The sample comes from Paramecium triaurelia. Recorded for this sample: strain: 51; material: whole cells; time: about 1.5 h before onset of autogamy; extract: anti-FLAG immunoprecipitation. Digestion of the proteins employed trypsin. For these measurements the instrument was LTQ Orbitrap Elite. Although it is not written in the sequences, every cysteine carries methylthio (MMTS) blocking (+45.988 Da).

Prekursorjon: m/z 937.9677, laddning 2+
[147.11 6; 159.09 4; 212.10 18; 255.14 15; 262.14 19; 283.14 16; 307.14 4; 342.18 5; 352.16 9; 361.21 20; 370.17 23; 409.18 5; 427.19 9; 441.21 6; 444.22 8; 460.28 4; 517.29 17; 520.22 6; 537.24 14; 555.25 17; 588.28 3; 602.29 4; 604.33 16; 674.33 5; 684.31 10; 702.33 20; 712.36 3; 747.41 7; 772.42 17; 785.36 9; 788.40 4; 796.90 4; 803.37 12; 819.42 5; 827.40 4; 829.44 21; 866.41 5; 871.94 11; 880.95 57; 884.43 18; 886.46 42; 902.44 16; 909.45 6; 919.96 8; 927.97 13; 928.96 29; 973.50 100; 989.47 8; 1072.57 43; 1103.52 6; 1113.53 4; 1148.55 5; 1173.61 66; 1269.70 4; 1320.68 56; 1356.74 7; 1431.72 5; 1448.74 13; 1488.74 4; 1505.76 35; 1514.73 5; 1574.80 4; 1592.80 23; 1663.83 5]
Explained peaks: 147.11: y1 +K, 262.14: y2 +D, 361.21: y3 +V, 460.28: y4 +V, 604.33: y6 +SG, 772.42: y8 +PA, 829.44: y9 +G, 886.46: y10 +G, 973.50: y11 +S, 1072.57: y12 +V, 1173.61: y13 +T, 1320.68: y14 +F, 1448.74: y15 +Q, 1505.76: y16 +G, 1592.80: y17 +S, 796.90: y17++, 1663.83: y18 +A, 880.95: y19++ +P, 909.45: y20++ +G, 212.10: b3 +GGP, 283.14: b4 +A, 370.17: b5 +S, 427.19: b6 +G, 555.25: b7 +Q, 702.33: b8 +F, 803.37: b9 +T, 902.44: b10 +V, 989.47: b11 +S, 1103.52: b13 +GG, 1514.73: b18, 1431.72: y15-NH3, 1488.74: y16-NH3, 1574.80: y17-H2O, 788.40: y17-NH3++, 871.94: y19-H2O++, 352.16: b5-H2O, 409.18: b6-H2O, 537.24: b7-H2O, 684.31: b8-H2O, 785.36: b9-H2O, 884.43: b10-H2O, 342.18: a5, 928.96: p-H2O++, 441.21: int(PASGQ), 588.28: int(PASGQF)
First choice: GGPASGQFTVSGGPASGVVDK, probability 0.99
Elemental formula: C80H127N23O29 | Theoretical neutral mass: 1873.9170 Da | Mass error: +2.0 ppm | Intensity explained: 87% | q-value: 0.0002 | Measured neutral mass: 1873.921 Da